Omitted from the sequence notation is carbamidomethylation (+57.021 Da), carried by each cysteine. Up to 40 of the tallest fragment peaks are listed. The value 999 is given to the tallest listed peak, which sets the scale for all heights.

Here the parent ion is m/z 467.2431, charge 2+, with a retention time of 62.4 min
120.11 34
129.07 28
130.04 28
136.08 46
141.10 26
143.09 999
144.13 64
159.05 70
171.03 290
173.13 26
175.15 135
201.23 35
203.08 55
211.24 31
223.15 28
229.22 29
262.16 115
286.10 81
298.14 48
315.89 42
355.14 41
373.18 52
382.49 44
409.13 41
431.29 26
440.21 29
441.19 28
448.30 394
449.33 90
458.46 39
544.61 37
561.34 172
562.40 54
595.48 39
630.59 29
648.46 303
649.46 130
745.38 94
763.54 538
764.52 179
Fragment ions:
| m/z | ion |
|---|---|
| 175.15 | y1 +R |
| 262.16 | y2 +S |
| 448.30 | y3 +W |
| 561.34 | y4 +L |
| 648.46 | y5 +S |
| 763.54 | y6 +D |
| 171.03 | b2 +GL |
| 286.10 | b3 +D |
| 373.18 | b4 +S |
| 431.29 | y3-NH3 |
| 745.38 | y6-H2O |
| 355.14 | b4-H2O |
| 143.09 | a2 |
| 159.05 | Imm-W |
| 449.33 | y3 iso1 |
| 562.40 | y4 iso1 |
| 649.46 | y5 iso1 |
| 764.52 | y6 iso1 |
Likeliest peptide: GLDSLWSR
P(correct): 99%
Theoretical neutral mass: 932.4716 Da | Matched intensity: 82% | Cleavages seen: 6 of 7 | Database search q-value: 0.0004 | Protein: GTPase/ATPase (meaB, Q8RPA0) | Protein positions: 247-254 | Observed mass: 932.472 Da | Order not shown by the fragments: G1-L2

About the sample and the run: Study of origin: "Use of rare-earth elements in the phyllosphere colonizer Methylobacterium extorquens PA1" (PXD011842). The biological source of the sample is Methylorubrum extorquens PA1. Sample details: strain: PA1; material: bacterial cells. enzyme=trypsin. Acquisition details: instrument Orbitrap Fusion, fragmentation HCD. Fragment m/z values are accurate only to about 0.5.